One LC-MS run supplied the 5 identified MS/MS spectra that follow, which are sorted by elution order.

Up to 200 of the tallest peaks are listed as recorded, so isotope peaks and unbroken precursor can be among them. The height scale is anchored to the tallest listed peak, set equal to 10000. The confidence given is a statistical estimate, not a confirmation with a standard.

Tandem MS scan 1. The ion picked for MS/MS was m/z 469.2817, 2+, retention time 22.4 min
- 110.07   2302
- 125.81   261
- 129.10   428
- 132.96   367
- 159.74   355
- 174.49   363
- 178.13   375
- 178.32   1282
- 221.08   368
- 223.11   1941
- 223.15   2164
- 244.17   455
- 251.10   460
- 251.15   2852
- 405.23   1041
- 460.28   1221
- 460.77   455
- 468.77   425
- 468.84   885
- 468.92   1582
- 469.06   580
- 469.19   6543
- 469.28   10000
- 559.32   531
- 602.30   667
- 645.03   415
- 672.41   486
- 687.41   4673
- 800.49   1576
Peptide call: HIAAERIK
Confidence: strong, 90%
Lower-ranked matches: none
Calculated mass: 936.5505 Da
Precursor error: -1.8 ppm
Measured neutral mass: 936.549 Da
Residues whose order the peaks leave open: A3-K8
Peak identities: y6 at 687.41; y7 at 800.49; b2 at 251.15; y1-H2O at 129.10; a2 at 223.15; p-H2O++ at 460.28; p++ at 469.28; imm H at 110.07; p-H2O++ iso1 at 460.77

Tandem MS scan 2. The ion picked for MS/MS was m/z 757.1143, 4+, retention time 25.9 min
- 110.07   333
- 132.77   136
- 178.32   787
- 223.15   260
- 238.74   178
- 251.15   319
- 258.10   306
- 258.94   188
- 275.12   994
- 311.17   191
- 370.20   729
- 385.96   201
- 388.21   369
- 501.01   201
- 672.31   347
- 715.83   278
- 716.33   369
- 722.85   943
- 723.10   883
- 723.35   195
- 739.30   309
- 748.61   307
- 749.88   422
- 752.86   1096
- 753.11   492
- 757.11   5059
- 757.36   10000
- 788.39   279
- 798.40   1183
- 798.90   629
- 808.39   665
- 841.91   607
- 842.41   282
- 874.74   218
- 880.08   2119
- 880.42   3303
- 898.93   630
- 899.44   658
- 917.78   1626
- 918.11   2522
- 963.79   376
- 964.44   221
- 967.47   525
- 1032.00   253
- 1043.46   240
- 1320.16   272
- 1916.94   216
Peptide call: HHLPTSYQQHNSPPPPQRDPYASSQR
Confidence: strong, 90%
Lower-ranked matches: none
Calculated mass: 3024.4339 Da
Precursor error: -1.9 ppm
Measured neutral mass: 3024.428 Da
Residues whose order the peaks leave open: P4-Q9, P14-D19, P20-R26
Peak identities: y7 at 808.39; y13++ at 749.88; y14++ at 798.40; y15++ at 841.91; y16++ at 898.93; y17++ at 967.47; y23+++ at 880.08; y24+++ at 917.78; y25++++ at 722.85; b2 at 275.12; b3 at 388.21; b11++ at 672.31; b12++ at 715.83; b3-H2O at 370.20; p-NH3++++ at 752.86; p++++ at 757.11; int HL-CO at 223.15; int HL at 251.15; int PQRDPY at 757.36; imm H at 110.07; b12++ iso1 at 716.33; y25++++ iso1 at 723.10; y25++++ iso2 at 723.35; p-NH3++++ iso1 at 753.11; y14++ iso1 at 798.90; y15++ iso1 at 842.41; y23+++ iso1 at 880.42; y16++ iso1 at 899.44; y24+++ iso1 at 918.11

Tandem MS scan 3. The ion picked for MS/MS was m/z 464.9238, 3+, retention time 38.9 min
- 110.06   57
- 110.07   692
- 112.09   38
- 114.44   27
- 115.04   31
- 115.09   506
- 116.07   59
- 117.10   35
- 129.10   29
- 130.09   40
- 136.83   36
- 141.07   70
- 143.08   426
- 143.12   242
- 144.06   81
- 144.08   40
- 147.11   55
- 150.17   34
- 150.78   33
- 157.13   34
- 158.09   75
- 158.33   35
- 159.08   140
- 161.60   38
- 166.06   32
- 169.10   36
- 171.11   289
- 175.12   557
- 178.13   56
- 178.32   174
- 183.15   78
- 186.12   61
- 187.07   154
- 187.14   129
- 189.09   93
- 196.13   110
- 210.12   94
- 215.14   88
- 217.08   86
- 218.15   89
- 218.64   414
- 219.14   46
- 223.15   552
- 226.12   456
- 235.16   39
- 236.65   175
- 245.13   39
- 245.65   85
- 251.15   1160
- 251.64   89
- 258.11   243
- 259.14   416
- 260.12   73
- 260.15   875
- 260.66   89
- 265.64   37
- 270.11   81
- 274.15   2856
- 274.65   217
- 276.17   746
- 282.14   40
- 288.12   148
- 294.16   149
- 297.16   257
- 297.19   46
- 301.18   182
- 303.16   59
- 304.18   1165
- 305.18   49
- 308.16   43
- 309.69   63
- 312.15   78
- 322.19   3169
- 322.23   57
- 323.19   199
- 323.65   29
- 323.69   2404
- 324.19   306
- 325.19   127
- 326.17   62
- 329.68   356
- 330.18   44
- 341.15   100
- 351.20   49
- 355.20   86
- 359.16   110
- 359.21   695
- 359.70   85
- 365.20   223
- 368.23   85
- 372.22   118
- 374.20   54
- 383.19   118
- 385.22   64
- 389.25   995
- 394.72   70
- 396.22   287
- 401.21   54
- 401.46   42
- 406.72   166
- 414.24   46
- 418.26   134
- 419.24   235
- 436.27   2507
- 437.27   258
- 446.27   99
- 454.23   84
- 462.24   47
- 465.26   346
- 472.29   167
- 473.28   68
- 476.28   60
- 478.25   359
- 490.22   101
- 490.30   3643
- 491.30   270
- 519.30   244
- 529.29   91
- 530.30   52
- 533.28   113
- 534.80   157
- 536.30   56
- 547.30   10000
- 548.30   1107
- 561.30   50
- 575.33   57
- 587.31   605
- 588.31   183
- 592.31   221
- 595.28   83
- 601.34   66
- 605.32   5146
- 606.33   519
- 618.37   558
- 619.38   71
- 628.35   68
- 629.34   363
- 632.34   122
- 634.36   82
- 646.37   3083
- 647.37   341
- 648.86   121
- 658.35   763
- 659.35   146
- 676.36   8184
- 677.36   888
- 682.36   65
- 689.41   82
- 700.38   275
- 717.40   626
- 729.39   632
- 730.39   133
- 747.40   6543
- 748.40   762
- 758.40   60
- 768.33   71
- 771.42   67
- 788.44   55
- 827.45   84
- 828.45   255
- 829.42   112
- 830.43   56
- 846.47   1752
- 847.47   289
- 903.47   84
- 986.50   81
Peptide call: HIAPQVAADTITR
Confidence: very strong, 99%
Lower-ranked matches: none
Calculated mass: 1391.7521 Da
Precursor error: -1.8 ppm
Measured neutral mass: 1391.750 Da
Residues whose order the peaks leave open: none
Peak identities: y1 at 175.12; y2 at 276.17; y3 at 389.25; y4 at 490.30; y4++ at 245.65; y5 at 605.32; y5++ at 303.16; y6 at 676.36; y7 at 747.40; y7++ at 374.20; y8 at 846.47; y10++ at 536.30; y12++ at 628.35; b2 at 251.15; b3 at 322.19; b3++ at 161.60; b4 at 419.24; b4++ at 210.12; b5 at 547.30; b5++ at 274.15; b6 at 646.37; b6++ at 323.69; b7 at 717.40; b7++ at 359.21; b8 at 788.44; b8++ at 394.72; b9 at 903.47; y1-NH3 at 158.09; y2-NH3 at 259.14; y3-NH3 at 372.22; y3-H2O++ at 186.12; y4-H2O at 472.29; y4-H2O++ at 236.65; y5-H2O at 587.31; y5-H2O++ at 294.16; y6-H2O at 658.35; y6-H2O++ at 329.68; y7-H2O at 729.39; y7-H2O++ at 365.20; y8-H2O at 828.45; b3-H2O at 304.18; b5-H2O at 529.29; b5-NH3++ at 265.64; b6-NH3 at 629.34; b7-NH3 at 700.38; b8-NH3 at 771.42; b10-H2O at 986.50; a2 at 223.15; a5 at 519.30; a6 at 618.37; a7 at 689.41; int AA-CO at 115.09; int AA at 143.08; int VA-CO at 143.12; int AD-CO at 159.08; int AP at 169.10; int VA at 171.11; int AD at 187.07; int TI-CO at 187.14; int DT-CO at 189.09; int TI at 215.14; int DT at 217.08; int PQ at 226.12; int AAD at 258.11; int ADT-H2O at 270.11; int ADT at 288.12; int APQ at 297.16; int PQV at 325.19; int AADT at 359.16; int APQV at 396.22; imm H at 110.07; imm R-NH3 at 112.09; b5++ iso1 at 274.65; b3-H2O iso1 at 305.18; b3 iso1 at 323.19; b6++ iso1 at 324.19; y4 iso1 at 491.30; b5-H2O iso1 at 530.30; b5 iso1 at 548.30; y5 iso1 at 606.33; a6 iso1 at 619.38; b6 iso1 at 647.37; y6-H2O iso1 at 659.35; y6 iso1 at 677.36; y7-H2O iso1 at 730.39; y7 iso1 at 748.40; y8 iso1 at 847.47

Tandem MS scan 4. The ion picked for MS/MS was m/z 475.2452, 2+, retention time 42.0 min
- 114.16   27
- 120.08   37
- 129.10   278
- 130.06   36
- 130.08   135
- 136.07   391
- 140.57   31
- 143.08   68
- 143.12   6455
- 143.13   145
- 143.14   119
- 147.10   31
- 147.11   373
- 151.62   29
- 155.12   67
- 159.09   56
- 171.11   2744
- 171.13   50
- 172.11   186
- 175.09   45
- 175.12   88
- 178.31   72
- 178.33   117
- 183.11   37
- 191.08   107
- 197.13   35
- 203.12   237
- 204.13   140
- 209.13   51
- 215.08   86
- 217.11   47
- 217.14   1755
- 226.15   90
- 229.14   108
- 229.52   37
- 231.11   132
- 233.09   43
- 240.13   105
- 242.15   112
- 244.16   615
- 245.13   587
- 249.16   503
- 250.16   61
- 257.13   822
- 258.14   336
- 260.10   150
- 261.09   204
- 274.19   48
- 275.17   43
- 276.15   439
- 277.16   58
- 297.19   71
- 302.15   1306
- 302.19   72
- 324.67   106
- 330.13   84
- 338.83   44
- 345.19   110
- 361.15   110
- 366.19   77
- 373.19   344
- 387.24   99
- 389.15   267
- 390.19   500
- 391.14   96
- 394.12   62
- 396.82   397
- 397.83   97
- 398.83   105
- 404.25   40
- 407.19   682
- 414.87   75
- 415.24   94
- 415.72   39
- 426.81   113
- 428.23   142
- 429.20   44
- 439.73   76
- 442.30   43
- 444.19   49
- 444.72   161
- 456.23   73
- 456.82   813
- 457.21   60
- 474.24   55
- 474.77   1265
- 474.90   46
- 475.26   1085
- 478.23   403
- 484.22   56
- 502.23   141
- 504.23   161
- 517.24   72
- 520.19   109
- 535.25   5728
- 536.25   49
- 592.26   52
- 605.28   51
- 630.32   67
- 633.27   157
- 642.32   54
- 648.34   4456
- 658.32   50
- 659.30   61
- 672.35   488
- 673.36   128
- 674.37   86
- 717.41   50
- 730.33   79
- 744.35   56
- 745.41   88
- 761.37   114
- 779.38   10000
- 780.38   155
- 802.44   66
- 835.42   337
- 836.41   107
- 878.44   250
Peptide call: AVMIGAMEK
Confidence: very strong, 99%
Lower-ranked matches: none
Calculated mass: 948.4773 Da
Precursor error: -1.5 ppm
Measured neutral mass: 948.476 Da
Residues whose order the peaks leave open: none
Peak identities: y1 at 147.11; y2 at 276.15; y3 at 407.19; y4 at 478.23; y5 at 535.25; y6 at 648.34; y6++ at 324.67; y7 at 779.38; y7++ at 390.19; y8 at 878.44; y8++ at 439.73; b2 at 171.11; b3 at 302.15; b4 at 415.24; y1-H2O at 129.10; y1-NH3 at 130.08; y2-H2O at 258.14; y5-H2O at 517.24; y6-H2O at 630.32; y7-H2O at 761.37; a2 at 143.12; a4 at 387.24; int VM-CO at 203.12; int MI-CO at 217.14; int VM at 231.11; int ME-CO at 233.09; int IGA at 242.15; int MI at 245.13; int GAM at 260.10; int ME at 261.09; int MIGA at 373.19; int GAME at 389.15; b2 iso1 at 172.11; y2 iso1 at 277.16; y5 iso1 at 536.25; y7 iso1 at 780.38

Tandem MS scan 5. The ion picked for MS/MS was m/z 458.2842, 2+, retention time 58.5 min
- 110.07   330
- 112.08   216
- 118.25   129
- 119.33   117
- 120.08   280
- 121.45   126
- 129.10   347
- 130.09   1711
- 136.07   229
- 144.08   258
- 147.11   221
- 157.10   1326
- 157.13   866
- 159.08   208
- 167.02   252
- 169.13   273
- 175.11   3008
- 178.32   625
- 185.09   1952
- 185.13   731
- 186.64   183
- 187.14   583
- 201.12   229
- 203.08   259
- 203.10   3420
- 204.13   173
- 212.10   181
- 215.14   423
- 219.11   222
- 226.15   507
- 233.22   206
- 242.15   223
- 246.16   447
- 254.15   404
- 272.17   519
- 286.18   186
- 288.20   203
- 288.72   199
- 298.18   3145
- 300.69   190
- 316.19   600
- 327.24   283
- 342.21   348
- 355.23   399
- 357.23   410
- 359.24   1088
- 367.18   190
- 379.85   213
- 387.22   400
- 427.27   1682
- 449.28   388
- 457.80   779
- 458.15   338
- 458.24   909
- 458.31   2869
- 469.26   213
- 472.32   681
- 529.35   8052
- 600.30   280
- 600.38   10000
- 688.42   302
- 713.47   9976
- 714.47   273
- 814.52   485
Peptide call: TTLAGILAR
Confidence: very strong, 99%
Lower-ranked matches: none
Calculated mass: 914.5549 Da
Precursor error: -1.2 ppm
Measured neutral mass: 914.554 Da
Residues whose order the peaks leave open: A8-R9
Peak identities: y2 at 246.16; y3 at 359.24; y4 at 472.32; y5 at 529.35; y6 at 600.38; y6++ at 300.69; y7 at 713.47; y7++ at 357.23; y8 at 814.52; b2 at 203.10; b3 at 316.19; b4 at 387.22; y3-NH3 at 342.21; b2-H2O at 185.09; b3-H2O at 298.18; a2 at 175.11; p-H2O++ at 449.28; int LA-CO at 157.13; int LA at 185.13; int TL-CO at 187.14; int TL at 215.14; int LAG at 242.15; int TLA at 286.18; int LAGI at 355.23; y7 iso1 at 714.47

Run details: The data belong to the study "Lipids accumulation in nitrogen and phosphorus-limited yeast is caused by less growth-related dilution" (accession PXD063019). Species listed for the study: Yarrowia lipolytica and Rhodotorula toruloides. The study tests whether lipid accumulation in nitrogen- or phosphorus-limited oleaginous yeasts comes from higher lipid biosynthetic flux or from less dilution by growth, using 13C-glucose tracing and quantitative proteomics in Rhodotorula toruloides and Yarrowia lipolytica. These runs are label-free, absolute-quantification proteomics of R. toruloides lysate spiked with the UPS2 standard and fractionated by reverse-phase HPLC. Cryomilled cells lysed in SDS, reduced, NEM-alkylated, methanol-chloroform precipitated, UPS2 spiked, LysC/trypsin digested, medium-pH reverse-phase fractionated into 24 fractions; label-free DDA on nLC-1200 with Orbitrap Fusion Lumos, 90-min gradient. Recorded for this sample: strain: IFO0880; material: cells; method: label-free data-dependent acquisition, Orbitrap Fusion Lumos. Proteolytic enzyme: trypsin. The peptide ions were fragmented by HCD.